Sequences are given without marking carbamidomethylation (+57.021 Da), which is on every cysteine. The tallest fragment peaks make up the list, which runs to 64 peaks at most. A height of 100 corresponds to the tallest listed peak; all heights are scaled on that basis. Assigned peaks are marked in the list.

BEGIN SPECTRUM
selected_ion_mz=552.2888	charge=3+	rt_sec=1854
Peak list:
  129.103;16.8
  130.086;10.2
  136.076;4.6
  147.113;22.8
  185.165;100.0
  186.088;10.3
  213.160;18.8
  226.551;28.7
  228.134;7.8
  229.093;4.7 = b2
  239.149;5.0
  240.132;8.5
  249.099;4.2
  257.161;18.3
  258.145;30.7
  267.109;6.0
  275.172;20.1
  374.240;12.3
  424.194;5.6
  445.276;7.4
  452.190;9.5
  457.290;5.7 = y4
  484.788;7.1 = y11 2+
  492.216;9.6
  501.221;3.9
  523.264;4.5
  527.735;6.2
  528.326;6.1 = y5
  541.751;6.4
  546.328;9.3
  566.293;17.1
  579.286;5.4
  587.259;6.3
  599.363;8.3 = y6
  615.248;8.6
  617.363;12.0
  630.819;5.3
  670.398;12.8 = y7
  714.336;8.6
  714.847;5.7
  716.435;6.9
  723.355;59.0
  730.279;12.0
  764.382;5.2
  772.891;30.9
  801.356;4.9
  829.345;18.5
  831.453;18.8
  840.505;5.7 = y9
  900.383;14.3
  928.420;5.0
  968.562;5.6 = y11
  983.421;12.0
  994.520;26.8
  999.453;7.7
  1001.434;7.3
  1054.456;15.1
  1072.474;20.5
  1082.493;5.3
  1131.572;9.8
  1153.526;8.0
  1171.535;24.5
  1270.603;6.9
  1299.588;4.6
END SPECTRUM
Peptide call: NNEESLGAGIAAAGKPR - 90%
Elemental formula: C68H115N23O25
Backbone bonds with an ion: 7 of 16
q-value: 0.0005
Cleavage: one end was not made by the enzyme
Order not shown by the fragments: E3-L6, G7-A8, G9-I10, G14-R17

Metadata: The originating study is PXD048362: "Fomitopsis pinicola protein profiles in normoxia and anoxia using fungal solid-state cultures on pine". The sample is from Fomitopsis pinicola. Protease: trypsin. What were the spectra measured on? Orbitrap Exploris 480.